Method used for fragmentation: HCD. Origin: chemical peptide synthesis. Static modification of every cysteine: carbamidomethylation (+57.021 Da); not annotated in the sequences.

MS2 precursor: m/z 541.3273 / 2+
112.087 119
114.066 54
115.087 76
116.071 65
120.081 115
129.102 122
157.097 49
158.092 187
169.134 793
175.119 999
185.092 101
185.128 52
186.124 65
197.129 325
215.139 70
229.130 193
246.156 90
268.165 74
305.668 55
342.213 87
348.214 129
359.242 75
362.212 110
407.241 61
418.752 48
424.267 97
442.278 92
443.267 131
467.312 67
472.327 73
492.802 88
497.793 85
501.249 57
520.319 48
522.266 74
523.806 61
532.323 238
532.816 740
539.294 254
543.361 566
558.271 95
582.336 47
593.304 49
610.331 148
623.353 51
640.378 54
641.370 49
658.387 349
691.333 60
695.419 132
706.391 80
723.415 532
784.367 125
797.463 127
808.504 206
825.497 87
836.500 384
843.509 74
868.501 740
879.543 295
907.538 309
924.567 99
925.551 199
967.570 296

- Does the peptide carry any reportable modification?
  None.

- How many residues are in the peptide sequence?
  10 residues.

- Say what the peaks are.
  {"175.119": "y1 +R", "246.156": "y2 +A", "359.242": "y3 +L", "472.327": "y4 +L", "543.361": "y5 +A", "658.387": "y6 +D", "443.267": "y8++ +AR", "492.802": "y9++ +V", "197.129": "b2 +PV", "268.165": "b3 +A", "424.267": "b4 +R", "539.294": "b5 +D", "610.331": "b6 +A", "305.668": "b6++", "723.415": "b7 +L", "362.212": "b7++", "836.500": "b8 +L", "418.752": "b8++", "907.538": "b9 +A", "158.092": "y1-NH3", "229.130": "y2-NH3", "342.213": "y3-NH3", "640.378": "y6-H2O", "797.463": "y7-NH3", "868.501": "y8-NH3", "967.570": "y9-NH3", "407.241": "b4-NH3", "522.266": "b5-NH3", "593.304": "b6-NH3", "706.391": "b7-NH3", "169.134": "a2", "582.336": "a6", "695.419": "a7", "808.504": "a8", "879.543": "a9", "532.323": "prec-H2O++", "532.816": "prec-NH3++", "185.128": "internal-AL", "112.087": "imm R-NH3"}

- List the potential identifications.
  PVARDALLAR
P(correct): 0.99